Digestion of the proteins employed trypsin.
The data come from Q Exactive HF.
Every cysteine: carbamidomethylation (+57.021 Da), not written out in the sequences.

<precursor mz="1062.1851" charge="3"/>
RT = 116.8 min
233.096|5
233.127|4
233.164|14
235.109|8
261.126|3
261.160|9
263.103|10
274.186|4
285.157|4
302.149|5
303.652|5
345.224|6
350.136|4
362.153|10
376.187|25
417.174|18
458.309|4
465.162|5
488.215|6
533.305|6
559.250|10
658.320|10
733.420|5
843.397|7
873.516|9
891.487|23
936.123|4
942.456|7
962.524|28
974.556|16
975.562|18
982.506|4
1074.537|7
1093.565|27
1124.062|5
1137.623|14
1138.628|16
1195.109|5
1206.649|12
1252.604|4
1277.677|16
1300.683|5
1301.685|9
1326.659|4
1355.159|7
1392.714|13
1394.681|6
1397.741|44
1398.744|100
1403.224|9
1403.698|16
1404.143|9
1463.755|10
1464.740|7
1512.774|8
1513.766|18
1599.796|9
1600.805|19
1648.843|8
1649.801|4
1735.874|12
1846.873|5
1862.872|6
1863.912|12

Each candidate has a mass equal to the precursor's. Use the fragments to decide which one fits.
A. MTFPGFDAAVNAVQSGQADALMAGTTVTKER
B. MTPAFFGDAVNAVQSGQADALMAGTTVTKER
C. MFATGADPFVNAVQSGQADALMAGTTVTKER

A - MTFPGFDAAVNAVQSGQADALMAGTTVTKER.

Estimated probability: 99%
Fragment assignments: 962.52 is y9; 1093.57 is y10; 891.49 is y8; 417.17 is PGFD internal; 1277.68 is y12; 1392.71 is y13; 1206.65 is y11; 1735.87 is y17; 1863.91 is y18; 1463.76 is y14; 362.15 is b3-H2O; 559.25 is PGFDAA internal; 1648.84 is y16; 1074.54 is y21^2; 1394.68 is y28-NH3^2; 533.31 is y4; 488.22 is PGFDA internal; 233.10 is b2; 1846.87 is y18-NH3; 733.42 is y6; 302.15 is FPG internal; 1195.11 is y24^2; 1124.06 is y22^2; 285.16 is AVN internal; 1252.60 is y25^2
Probable co-eluting peptide: IFDFSDPYYTSNTLLAVR (2+, m/z 1061.53): 261.16 is b2; 274.19 is y2; 345.22 is y3; 376.19 is b3; 458.31 is y4; 873.52 is y8; 974.56 is y9; 1137.62 is y10; 1300.68 is y11; 1397.74 is y12; 1512.77 is y13; 1599.80 is y14